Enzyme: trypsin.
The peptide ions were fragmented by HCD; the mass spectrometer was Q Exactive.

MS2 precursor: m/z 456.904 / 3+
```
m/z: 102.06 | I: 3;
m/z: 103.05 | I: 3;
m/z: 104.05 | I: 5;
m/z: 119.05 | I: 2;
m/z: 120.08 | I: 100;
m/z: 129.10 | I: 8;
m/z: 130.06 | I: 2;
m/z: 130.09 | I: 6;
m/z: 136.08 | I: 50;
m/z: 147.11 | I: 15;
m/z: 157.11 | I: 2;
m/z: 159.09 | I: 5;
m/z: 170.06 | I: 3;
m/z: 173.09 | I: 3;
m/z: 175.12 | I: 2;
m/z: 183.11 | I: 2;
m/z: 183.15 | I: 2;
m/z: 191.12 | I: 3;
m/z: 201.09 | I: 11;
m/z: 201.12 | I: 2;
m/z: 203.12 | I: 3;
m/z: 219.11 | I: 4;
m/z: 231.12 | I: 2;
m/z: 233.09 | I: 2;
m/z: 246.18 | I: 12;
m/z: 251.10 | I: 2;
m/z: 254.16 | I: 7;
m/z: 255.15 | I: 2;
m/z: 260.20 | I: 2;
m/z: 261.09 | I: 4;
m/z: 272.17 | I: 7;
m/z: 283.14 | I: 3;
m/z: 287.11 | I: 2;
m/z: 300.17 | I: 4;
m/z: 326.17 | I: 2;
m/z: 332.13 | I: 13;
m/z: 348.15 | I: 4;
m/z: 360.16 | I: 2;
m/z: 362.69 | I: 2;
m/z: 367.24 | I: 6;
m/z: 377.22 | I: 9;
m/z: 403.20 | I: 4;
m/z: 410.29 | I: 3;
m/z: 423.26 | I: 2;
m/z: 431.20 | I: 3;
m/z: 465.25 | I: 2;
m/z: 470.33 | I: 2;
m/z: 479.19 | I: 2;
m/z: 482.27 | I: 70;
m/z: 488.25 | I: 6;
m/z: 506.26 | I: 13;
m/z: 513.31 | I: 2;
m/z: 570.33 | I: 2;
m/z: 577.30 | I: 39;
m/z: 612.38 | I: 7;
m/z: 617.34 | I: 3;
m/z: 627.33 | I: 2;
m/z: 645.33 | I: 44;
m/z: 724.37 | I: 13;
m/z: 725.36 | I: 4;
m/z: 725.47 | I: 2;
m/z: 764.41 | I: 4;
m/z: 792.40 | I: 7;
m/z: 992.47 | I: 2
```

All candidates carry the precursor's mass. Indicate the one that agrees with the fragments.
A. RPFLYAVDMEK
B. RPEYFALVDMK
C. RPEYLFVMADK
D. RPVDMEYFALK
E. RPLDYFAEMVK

Option E, RPLDYFAEMVK.

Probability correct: 0.99
Ion assignments: 120.08 [imm F]; 482.27 [b4]; 136.08 [imm Y]; 645.33 [b5]; 577.30 [y5]; 147.11 [y1]; 724.37 [y6]; 332.13 [internal-AEM]; 506.26 [y4]; 246.18 [y2]; 201.09 [internal-AE]; 377.22 [y3]; 129.10 [y1-18]; 792.40 [b6]; 254.16 [b2]; 130.09 [y1-17]; 367.24 [b3]; 488.25 [y4-18]; 104.05 [imm M]; 764.41 [a6]; 348.15 [internal-FAE]; 219.11 [internal-FA]; 261.09 [internal-EM]; 617.34 [a5]; 203.12 [internal-MV-28]; 173.09 [internal-AE-28]; 431.20 [internal-AEMV]; 102.06 [imm E]; 191.12 [internal-FA-28]; 479.19 [internal-FAEM]; 233.09 [internal-EM-28]; 465.25 [b4-17]; 627.33 [b5-18]; 362.69 [y6(2+)]; 992.47 [b8]; 231.12 [internal-MV]; 326.17 [internal-PLD]; 175.12 [b3-18(2+)]; 360.16 [internal-EMV]